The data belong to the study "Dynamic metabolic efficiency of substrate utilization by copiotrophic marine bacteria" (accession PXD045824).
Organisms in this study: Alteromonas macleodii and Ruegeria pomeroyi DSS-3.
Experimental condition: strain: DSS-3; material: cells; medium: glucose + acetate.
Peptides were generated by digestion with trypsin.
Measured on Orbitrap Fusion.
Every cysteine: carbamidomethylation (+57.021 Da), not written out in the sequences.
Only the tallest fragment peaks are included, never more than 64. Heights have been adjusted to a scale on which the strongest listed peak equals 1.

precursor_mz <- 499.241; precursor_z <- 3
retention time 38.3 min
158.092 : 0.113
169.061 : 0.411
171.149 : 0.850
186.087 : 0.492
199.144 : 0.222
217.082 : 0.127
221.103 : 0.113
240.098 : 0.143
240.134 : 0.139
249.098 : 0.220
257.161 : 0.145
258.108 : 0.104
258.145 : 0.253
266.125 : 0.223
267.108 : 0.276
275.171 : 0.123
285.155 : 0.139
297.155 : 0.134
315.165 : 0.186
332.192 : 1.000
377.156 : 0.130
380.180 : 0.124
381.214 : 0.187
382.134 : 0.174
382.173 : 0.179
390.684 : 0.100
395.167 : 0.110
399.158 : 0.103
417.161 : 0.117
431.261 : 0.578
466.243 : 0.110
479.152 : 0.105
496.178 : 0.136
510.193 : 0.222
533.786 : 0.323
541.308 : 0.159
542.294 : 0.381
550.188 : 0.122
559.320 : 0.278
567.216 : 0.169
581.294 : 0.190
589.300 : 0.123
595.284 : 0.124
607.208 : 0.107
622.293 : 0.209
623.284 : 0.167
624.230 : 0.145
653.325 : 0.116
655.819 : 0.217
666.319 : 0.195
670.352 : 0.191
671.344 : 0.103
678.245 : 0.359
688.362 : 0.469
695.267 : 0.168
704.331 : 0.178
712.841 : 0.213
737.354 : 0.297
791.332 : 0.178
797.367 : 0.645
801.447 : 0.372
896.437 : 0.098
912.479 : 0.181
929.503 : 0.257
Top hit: ANDEHQIEQVGQK
Assignment confidence: 0.99
Lower-ranked matches: none found
Mods: none
Elemental formula: C61H98N20O24
Theoretical neutral mass: 1494.7063 Da
Matched intensity: 64%
Source protein: Ketol-acid reductoisomerase (NADP(+)) (ilvC, Q5LTP7)
Residues: 309-321
Species: Ruegeria pomeroyi
Fragment ions: 332.192 [y3]; 431.261 [y4]; 186.087 [b2]; 688.362 [y6]; 169.061 [b2-NH3]; 542.294 [y5-NH3]; 801.447 [y7]; 678.245 [b6-NH3]; 533.786 [y9++]; 559.320 [y5]; 267.108 [internal EH]; 929.503 [y8]; 258.145 [y2-NH3]; 266.125 [internal HQ]; 510.193 [internal DEHQ]; 249.098 [internal EH-H2O]; 655.819 [y11++]; 712.841 [y12++]; 670.352 [y6-H2O]; 315.165 [y3-NH3]; 912.479 [y8-NH3]; 791.332 [b7-NH3]; 704.331 [y12-NH3++]; 382.134 [internal DEH]; 567.216 [b5]; 695.267 [b6]; 257.161 [y2-H2O]; 240.098 [internal EQ-H2O]; 285.155 [internal QVG]; 496.178 [internal NDEH]; 377.156 [internal EHQ-H2O]; 275.171 [y2]; 589.300 [y10-H2O++]; 550.188 [b5-NH3]; 158.092 [a2]; 395.167 [internal EHQ]; 258.108 [internal EQ]
Probable second peptide in the scan: VVSEAEYAK/2 at m/z 498.26, with 199.144 [b2]; 381.214 [y3]; 581.294 [y5]; 797.367 [y7]; 896.437 [y8]